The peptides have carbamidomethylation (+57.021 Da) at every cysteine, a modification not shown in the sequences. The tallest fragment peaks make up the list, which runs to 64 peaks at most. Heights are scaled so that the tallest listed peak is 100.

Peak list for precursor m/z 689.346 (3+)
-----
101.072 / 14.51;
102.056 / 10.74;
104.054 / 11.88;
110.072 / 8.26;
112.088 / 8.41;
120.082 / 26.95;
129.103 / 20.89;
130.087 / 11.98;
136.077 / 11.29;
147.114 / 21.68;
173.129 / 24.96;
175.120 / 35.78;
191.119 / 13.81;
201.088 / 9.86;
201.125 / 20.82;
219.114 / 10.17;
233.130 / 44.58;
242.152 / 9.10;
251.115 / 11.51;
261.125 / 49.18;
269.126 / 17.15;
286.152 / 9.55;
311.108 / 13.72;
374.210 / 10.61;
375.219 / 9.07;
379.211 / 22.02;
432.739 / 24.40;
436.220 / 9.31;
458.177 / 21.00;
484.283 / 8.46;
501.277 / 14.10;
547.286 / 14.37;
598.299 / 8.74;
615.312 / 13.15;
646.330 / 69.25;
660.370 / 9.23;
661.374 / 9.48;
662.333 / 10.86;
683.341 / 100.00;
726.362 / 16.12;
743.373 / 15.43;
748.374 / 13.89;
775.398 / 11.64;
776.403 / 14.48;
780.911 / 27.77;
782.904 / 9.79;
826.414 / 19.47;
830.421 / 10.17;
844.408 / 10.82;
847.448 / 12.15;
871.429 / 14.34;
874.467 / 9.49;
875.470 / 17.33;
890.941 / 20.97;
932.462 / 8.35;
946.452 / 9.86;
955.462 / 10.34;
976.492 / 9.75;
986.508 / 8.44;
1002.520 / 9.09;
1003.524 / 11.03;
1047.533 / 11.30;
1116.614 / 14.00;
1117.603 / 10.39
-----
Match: ERESLQQMAEVTREGFR (99%)
Modified residues: none
Molecular formula: C85H140N28O30S
Theoretical neutral mass: 2065.0011 Da
Bond coverage: 10 of 16
Protein: Glucosidase 2 subunit beta (PRKCSH, P14314)
Protein's organism: Homo sapiens
Measured neutral mass: 2065.016 Da
Residues whose order the peaks leave open: M8-E10, V11-E14, G15-F16
Fragment annotation: 101.072 (imm(Q)); 102.056 (a1+); 104.054 (imm(M)); 112.088 (imm(R-NH3)); 120.082 (imm(F)); 173.129 (SL-CO internal); 175.120 (y1+); 201.088 (AE internal); 201.125 (SL internal); 242.152 (LQ internal); 269.126 (b2-NH3+); 286.152 (b2+); 379.211 (y3+); 432.739 (y7++); 436.220 (b7++); 598.299 (y10++); 615.312 (b5+); 646.330 (y16+++); 662.333 (y11++); 683.341 (precursor-H2O+++); 726.362 (y12++); 743.373 (b6+); 748.374 (y6-NH3+); 782.904 (y13++); 826.414 (y14++); 844.408 (b14++); 847.448 (y7-NH3+); 871.429 (b7+); 890.941 (y15++); 946.452 (b16++); 976.492 (y8-NH3+); 1047.533 (y9-NH3+)

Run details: Sample: Homo sapiens. Conditions of this sample: method: Q Exactive, LC-MS/MS. The digest was prepared with trypsin. Fragmentation | HCD.